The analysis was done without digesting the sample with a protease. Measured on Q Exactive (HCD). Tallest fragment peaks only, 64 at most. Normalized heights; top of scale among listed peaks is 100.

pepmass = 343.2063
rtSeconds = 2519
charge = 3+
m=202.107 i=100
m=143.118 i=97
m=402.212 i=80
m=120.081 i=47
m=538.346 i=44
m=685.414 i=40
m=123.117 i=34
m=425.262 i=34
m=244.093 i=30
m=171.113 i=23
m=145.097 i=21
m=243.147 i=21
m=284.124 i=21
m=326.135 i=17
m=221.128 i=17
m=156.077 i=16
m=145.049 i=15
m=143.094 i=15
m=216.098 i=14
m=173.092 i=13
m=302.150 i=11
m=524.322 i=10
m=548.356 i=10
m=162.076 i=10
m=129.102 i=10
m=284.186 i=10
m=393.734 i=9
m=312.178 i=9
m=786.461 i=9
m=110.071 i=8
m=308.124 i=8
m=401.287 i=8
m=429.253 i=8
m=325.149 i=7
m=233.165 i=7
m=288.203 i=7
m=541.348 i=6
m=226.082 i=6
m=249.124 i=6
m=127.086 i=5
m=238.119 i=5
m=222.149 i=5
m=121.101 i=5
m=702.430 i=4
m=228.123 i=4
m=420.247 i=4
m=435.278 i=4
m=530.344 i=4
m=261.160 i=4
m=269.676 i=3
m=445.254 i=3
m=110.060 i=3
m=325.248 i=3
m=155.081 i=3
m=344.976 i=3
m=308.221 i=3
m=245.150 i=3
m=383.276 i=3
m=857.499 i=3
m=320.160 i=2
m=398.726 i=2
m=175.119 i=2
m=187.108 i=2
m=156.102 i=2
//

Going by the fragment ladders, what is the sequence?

The precursor is at m/z 343.2063, its charge is 3+, and its neutral mass is 1026.597 Da.

y ions, from the C-terminus, starting at water plus a proton (19.018):
y1 156.077: +137.059 = H
y2 312.178: +156.101 = R
y3 425.262: +113.084 = L/I
y4 538.346: +113.084 = L/I
y5 685.414: +147.068 = F
y6 786.461: +101.047 = T
y7 857.499: +71.038 = A
Interval from the last y ion to the full peptide (MH+): 170.11 = a mass that would fit A + V, or G + L/I

Sequence with mass gaps: [170.11]ATFLLRH. Mass does not tell L from I, so L stands for either.

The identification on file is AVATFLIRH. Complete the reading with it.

170.11: AV, 170.106 by calculation
Total: 1026.597 Da calculated, 1026.597 Da from the precursor.

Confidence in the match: almost certain, 99%
Annotated peaks: 110.071 (Imm-H), 120.081 (Imm-F), 143.118 (a2), 156.077 (y1), 171.113 (b2), 261.160 (y4-NH3(2+)), 269.676 (y4(2+)), 302.150 (internal ATF-H2O), 312.178 (y2), 320.160 (internal ATF), 383.276 (internal LIR), 393.734 (y6(2+)), 420.247 (y7-H2O(2+)), 425.262 (y3), 429.253 (y7(2+)), 530.344 (internal FLIR), 538.346 (y4), 685.414 (y5), 786.461 (y6), 857.499 (y7)